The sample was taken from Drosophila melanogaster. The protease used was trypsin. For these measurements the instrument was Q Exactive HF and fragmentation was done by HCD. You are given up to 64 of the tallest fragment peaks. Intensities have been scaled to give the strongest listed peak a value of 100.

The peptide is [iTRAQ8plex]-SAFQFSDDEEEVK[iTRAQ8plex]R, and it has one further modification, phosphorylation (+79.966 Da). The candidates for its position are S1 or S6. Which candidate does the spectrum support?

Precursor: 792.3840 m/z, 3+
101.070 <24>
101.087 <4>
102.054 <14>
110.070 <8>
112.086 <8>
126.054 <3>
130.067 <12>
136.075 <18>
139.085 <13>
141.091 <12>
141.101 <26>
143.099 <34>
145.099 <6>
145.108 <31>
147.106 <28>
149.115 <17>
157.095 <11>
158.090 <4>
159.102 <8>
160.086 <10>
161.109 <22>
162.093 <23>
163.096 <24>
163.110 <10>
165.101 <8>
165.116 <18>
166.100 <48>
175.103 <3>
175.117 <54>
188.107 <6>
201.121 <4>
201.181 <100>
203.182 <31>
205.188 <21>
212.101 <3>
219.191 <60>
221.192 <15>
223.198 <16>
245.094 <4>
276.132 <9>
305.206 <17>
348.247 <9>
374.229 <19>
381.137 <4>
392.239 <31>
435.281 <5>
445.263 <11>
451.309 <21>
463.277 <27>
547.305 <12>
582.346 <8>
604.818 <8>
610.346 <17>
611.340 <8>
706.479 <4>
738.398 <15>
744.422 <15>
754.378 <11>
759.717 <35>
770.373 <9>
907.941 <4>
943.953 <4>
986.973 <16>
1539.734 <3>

With the modification on S6 there is a fit to b1 at 392.239, b2 at 463.277 and b3 at 610.346; with it on S1 there is not. Answer: S6 ([iTRAQ8plex]-SAFQFS[Phospho]DDEEEVK[iTRAQ8plex]R).

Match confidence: 0.99
Peaks accounted for: y1 175.117, parent-H3PO4³⁺ 759.717, b1 392.239, b2 463.277, Q immonium 101.070, b3 610.346, b4 738.398, E immonium 102.054, y6²⁺ 547.305, b2-H2O 445.263, y10-H3PO4²⁺ 770.373, y7²⁺ 604.818, a3 582.346, R-NH3 immonium 112.086, a2 435.281, y1-NH3 158.090, y12-H3PO4²⁺ 907.941, y3 706.479, y10-H3PO4 1539.734